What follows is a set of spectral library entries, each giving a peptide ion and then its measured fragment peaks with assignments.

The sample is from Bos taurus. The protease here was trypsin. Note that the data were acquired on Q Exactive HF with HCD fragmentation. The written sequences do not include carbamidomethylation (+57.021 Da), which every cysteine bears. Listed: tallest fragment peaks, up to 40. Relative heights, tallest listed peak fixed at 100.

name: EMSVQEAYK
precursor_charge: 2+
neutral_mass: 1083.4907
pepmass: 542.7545
mz: [110.0713, 129.1024, 130.0865, 136.0757, 147.1129, 159.1130, 167.0813, 169.0968, 171.0760, 171.1124, 175.1187, 185.0915, 199.1074, 199.1803, 207.1124, 233.0954, 240.1371, 253.1659, 258.1104, 270.1464, 277.1182, 310.1758, 329.1439, 381.2127, 383.1754, 385.2185, 429.2480, 486.2916, 510.2539, 575.2931, 621.2871, 638.3112, 644.3592, 737.3796, 743.4265, 780.4164, 814.4636, 824.4111, 826.4366, 885.5039]
rel: [52, 48, 29, 90, 69, 56, 99, 30, 40, 45, 75, 83, 38, 29, 41, 84, 30, 36, 53, 30, 38, 43, 27, 40, 31, 84, 27, 42, 44, 44, 60, 82, 46, 30, 37, 29, 44, 100, 34, 51]
assignment: [null, "y(1)-H2O", "y(1)-NH3", "imm. Y", "y(1)", null, null, null, null, null, null, null, null, null, null, "a(2)", null, null, null, null, null, "y(2)", "int. QEA", "y(3)", null, null, null, null, "y(4)", null, "y(5)-NH3", "y(5)", null, "y(6)", null, null, null, "y(7)", null, null]
ID confidence: 0.99